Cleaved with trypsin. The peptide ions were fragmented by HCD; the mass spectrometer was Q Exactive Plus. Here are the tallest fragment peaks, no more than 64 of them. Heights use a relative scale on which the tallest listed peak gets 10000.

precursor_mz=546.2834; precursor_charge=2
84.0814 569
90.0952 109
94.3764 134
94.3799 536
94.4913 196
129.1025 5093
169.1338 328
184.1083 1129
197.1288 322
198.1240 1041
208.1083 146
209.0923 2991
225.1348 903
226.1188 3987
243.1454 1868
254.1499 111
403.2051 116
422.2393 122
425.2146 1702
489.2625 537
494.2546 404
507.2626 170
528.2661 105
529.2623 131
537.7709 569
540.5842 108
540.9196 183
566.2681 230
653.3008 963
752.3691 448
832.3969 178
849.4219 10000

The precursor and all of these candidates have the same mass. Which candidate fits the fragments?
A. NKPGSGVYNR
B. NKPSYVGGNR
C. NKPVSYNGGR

The peptide is NKPVSYNGGR (C). Count of matched b and y ions: 5 for A, 6 for B and 8 for C.

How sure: confident, 99%
Matched peaks:
84.0814  immonium K-NH3
169.1338  PV-CO internal
197.1288  PV internal
225.1348  b2-H2O
226.1188  b2-NH3
243.1454  b2
403.2051  y4
422.2393  b4-NH3
425.2146  y8(2+)
489.2625  y9(2+)
537.7709  precursor-NH3(2+)
566.2681  y5
653.3008  y6
752.3691  y7
832.3969  y8-NH3
849.4219  y8